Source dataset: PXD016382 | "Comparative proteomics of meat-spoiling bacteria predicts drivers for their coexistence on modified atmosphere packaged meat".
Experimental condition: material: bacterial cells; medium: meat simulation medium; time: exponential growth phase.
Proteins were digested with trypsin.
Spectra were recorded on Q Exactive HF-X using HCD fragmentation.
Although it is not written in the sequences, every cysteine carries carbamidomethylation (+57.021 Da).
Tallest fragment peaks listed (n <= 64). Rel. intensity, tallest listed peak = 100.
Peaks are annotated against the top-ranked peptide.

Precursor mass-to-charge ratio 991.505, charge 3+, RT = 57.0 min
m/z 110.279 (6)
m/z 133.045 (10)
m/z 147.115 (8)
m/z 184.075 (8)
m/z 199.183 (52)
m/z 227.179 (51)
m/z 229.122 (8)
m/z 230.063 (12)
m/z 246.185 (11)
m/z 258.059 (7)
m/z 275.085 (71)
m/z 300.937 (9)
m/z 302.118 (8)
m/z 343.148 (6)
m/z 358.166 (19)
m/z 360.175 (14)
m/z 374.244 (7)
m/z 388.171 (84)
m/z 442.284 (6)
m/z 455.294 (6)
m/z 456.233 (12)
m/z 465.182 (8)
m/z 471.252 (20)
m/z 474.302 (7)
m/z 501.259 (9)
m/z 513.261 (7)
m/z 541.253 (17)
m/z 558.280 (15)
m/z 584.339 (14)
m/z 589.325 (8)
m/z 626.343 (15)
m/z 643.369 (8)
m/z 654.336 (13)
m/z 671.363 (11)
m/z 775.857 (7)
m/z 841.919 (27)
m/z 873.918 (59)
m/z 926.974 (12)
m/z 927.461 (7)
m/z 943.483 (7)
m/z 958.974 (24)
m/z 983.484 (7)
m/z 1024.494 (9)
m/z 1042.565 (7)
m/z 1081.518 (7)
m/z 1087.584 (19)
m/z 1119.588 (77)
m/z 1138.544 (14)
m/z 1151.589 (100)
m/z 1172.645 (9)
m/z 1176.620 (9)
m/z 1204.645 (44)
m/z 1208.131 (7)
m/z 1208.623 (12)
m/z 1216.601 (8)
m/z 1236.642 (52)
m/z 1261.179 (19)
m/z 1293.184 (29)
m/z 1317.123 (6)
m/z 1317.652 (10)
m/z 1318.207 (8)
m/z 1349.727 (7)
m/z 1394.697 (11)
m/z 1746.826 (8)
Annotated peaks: 147.115 y(1) +K, 246.185 y(2) +V, 474.302 y(4) +EV, 589.325 y(5) +D, 775.857 y(13)^2+, 1746.826 y(15) +PV, 873.918 y(15)^2+, 958.974 y(17)^2+ +GI, 1024.494 y(18)^2+ +M, 1081.518 y(19)^2+ +N, 1138.544 y(20)^2+ +N, 1317.123 y(23)^2+ +DEL, 227.179 b(2) +LI, 455.294 b(4) +ID, 584.339 b(5) +E, 841.919 y(15)-64^2+, 926.974 y(17)-64^2+, 199.183 a(2), 358.166 internal-IDE, 471.252 internal-IIDE
Rank 1: LIIDELNNMGIPVTNHM[Oxidation]SM[Oxidation]LDDEVVK [99%]
Formula: C126H210N32O44S3 | Calculated monoisotopic mass: 2971.4341 Da | Share of listed intensity explained: 31% | Bonds covered: 14 of 25 | Observed mass: 2971.493 Da | Order not shown by the fragments: G10-I11, P12-V13, T14-D21, E23-V24